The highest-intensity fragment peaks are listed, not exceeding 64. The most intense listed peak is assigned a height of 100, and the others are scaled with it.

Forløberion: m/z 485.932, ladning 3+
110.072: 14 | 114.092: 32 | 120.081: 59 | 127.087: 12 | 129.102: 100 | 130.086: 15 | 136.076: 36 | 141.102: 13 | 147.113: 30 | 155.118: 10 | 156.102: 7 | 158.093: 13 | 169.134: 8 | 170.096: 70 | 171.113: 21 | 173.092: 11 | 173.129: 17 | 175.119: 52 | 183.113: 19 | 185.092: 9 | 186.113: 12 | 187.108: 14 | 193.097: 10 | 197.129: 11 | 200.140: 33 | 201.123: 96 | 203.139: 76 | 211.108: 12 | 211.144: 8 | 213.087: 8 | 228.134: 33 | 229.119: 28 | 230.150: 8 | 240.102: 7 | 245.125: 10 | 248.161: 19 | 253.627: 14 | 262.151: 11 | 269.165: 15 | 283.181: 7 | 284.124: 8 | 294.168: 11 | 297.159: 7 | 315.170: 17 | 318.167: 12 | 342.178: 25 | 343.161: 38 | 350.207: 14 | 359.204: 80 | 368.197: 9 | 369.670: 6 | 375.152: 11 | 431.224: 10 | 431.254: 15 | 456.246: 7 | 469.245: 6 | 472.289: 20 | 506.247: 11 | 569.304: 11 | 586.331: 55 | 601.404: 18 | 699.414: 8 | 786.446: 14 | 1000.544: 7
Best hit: DLNLDVSINLPSR
Probability correct: 0.99
Modified residues: none
Theoretical neutral mass: 1454.7729 Da
Explained intensity: 39%
Cleavages seen: 10 of 12
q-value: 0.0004
From protein: Complement C3 (C3, A0A9L0RG95)
Protein positions: 1364-1376
Fragment annotation: 201.123 -> a2; 359.204 -> y3; 586.331 -> y5; 175.119 -> y1; 343.161 -> b3; 228.134 -> y4-NH3^2+; 229.119 -> b2; 342.178 -> y3-NH3; 472.289 -> y4; 315.170 -> a3; 786.446 -> y7; 350.207 -> y6^2+; 158.093 -> y1-NH3; 211.108 -> b2-H2O; 262.151 -> y2; 569.304 -> y5-NH3; 245.125 -> y2-NH3; 699.414 -> y6; 456.246 -> b4; 1000.544 -> y9

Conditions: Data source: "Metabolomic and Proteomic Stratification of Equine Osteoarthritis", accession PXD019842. Derived from Equus caballus. Sample details: material: synovial fluid; extract: ProteoMiner depleted. Enzyme used for proteolysis: trypsin. Measurements were performed with Q Exactive as the instrument.